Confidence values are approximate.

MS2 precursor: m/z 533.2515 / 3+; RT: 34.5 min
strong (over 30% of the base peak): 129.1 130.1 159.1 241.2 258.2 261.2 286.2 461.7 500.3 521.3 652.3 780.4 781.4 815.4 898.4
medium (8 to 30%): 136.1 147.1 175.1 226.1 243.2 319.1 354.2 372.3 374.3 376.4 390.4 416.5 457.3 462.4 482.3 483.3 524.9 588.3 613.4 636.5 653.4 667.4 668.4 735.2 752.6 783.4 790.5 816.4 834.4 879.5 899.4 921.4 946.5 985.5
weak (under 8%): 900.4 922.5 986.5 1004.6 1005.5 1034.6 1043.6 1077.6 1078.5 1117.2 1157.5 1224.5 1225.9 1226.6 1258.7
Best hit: NKEQLSDMMM[Oxidation]INK, almost certain
Elemental formula: C64H112N18O23S3
Bond coverage: 11 of 12
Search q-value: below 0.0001
From protein: Ras GTPase-activating-like protein IQGAP1 (IQGAP1, P46940)
Residues: 941-953
Species: Homo sapiens
Observed mass: 1596.733 Da
Residues the ladder does not order: N1-K2
Ions assigned: y1 = 147.1, y2 = 261.2, y3 = 374.3, y4 = 521.3, y5 = 652.3, y6 = 783.4, y7 = 898.4, y8 = 985.5, y10 = 1226.6, b2 = 243.2, b3 = 372.3, b4 = 500.3, b5 = 613.4, b7 = 815.4, b8 = 946.5, b9 = 1077.6, b10 = 1224.5, y1-H2O = 129.1, b2-NH3 = 226.1, b3-H2O = 354.2, b4-H2O = 482.3, b4-NH3 = 483.3, y5 isotope = 653.4, b7 isotope = 816.4, y7 isotope = 899.4, y8 isotope = 986.5

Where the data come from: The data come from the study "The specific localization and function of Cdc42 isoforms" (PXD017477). organism=Homo sapiens. Cleavage enzyme: trypsin. Tandem mass spectra were obtained on Orbitrap Fusion by means of HCD fragmentation. The fragment scans are low resolution (about ±0.5 m/z).